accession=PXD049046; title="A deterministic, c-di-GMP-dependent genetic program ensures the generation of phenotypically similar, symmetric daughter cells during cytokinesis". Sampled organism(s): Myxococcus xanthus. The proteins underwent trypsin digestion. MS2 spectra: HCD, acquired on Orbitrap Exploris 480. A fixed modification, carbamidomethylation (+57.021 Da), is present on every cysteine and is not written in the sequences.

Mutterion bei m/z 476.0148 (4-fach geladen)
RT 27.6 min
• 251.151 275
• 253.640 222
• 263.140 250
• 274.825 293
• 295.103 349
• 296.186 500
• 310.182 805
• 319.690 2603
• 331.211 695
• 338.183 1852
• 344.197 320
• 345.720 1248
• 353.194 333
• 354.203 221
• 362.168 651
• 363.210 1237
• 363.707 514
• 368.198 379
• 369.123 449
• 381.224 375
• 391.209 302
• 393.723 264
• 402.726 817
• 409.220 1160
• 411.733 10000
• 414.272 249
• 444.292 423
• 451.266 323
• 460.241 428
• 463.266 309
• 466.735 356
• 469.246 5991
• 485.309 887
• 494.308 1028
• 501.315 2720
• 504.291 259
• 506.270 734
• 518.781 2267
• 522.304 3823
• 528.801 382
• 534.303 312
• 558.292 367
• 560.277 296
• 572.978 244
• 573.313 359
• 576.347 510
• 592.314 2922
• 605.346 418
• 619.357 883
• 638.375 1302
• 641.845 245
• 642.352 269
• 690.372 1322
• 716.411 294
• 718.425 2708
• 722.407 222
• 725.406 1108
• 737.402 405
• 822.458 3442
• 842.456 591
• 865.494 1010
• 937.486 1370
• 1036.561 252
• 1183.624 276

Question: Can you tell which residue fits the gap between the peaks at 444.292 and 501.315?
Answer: That is a gap of 57.023, so it matches glycine (G) (residue mass 57.021).

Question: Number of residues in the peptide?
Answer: Number of residues: 18.

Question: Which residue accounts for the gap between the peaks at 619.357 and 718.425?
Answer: The difference is 99.068, which corresponds to valine (V), residue mass 99.068.

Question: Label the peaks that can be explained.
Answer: 331.211 (y3); 444.292 (y4); 501.315 (y5); 638.375 (y6); 319.690 (y6^2); 725.406 (y7); 363.210 (y7^2); 822.458 (y8); 411.733 (y8^2); 274.825 (y8^3); 937.486 (y9); 469.246 (y9^2); 1036.561 (y10); 518.781 (y10^2); 1183.624 (y11); 592.314 (y11^2); 641.845 (y12^2); 690.372 (y13^2); 572.978 (y16^3); 409.220 (b4); 522.304 (b5); 619.357 (b6); 310.182 (b6^2); 718.425 (b7); 865.494 (b8); 354.203 (y7-H2O^2); 402.726 (y8-H2O^2); 460.241 (y9-H2O^2); 391.209 (b4-H2O); 504.291 (b5-H2O); 381.224 (a4); 494.308 (a5); 251.151 (internal HL); 338.183 (internal LSH); 344.197 (internal PVF); 451.266 (internal LSHL); 558.292 (internal PVFVD); 573.313 (y16^3 M+1); 642.352 (y12^2 M+1)

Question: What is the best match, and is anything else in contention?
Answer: ALSHLPVFVDPSHGIGVR, 99%

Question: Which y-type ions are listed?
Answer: y3, y4, y5, y6, y7, y8, y9, y10, y11, y12, y13 and y16.

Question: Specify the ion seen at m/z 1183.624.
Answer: At m/z 1183.624 the ion is y11, which denotes the last 11 residues (FVDPSHGIGVR), charge 1+.